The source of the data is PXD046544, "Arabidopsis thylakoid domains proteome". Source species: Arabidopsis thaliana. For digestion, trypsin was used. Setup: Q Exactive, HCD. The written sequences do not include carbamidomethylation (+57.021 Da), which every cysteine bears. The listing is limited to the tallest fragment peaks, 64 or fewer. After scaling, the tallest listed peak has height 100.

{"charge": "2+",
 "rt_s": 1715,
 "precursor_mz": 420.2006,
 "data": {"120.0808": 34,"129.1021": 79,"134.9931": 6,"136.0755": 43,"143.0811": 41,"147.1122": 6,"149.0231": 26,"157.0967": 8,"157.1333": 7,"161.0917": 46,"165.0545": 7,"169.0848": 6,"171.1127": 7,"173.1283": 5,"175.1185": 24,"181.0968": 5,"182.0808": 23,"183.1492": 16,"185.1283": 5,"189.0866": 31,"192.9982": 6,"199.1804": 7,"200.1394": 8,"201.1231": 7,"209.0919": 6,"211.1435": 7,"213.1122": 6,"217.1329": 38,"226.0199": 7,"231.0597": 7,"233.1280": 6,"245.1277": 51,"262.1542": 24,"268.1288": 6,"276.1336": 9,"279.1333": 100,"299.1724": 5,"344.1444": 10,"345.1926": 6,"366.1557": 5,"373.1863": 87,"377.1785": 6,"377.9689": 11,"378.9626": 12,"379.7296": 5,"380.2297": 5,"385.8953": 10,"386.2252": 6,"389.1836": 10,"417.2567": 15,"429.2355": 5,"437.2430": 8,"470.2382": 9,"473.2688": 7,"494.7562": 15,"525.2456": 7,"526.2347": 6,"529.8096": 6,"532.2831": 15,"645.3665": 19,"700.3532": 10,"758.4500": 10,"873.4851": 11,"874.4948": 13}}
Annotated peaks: [(182.0808, "y1"), (279.1333, "y2"), (189.0866, "b2"), (389.1836, "y3-H2O"), (268.1288, "b3-H2O"), (161.0917, "a2"), (373.1863, "PFQ internal"), (470.2382, "PFQP internal"), (120.0808, "immonium F"), (136.0755, "immonium Y")]
Putative peptide: STPFQPY (confidence 80%); or anything else (confidence 20%)
Precursor neutral mass: 838.387 Da